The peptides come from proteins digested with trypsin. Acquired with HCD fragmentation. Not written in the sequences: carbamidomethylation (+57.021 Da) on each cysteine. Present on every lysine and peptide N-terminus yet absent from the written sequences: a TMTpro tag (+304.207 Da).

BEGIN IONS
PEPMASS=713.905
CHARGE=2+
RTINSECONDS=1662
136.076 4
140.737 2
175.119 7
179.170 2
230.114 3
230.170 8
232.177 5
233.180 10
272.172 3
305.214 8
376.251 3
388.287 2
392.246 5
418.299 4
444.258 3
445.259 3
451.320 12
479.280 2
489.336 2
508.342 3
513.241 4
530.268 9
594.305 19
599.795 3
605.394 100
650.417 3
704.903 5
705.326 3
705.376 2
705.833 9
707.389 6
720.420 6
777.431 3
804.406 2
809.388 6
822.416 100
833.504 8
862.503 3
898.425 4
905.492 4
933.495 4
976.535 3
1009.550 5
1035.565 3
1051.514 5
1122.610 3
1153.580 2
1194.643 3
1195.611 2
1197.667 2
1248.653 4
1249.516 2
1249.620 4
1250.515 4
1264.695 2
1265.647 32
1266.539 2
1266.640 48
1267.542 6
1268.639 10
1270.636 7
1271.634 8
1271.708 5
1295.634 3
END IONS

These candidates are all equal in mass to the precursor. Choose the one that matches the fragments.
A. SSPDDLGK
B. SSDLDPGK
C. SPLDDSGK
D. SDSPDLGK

Answer: B
b and y ions matched to peaks: 5 for A, 11 for B, 4 for C and 6 for D.

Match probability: 0.99
Fragment assignments: 451.320 y1, 508.342 y2, 605.394 y3, 720.420 y4, 833.504 y5, 1035.565 y7, 392.246 b1, 479.280 b2, 594.305 b3, 707.389 b4, 822.416 b5, 804.406 b5-H2O, 704.903 parent-H2O^2+, 305.214 cleaved tag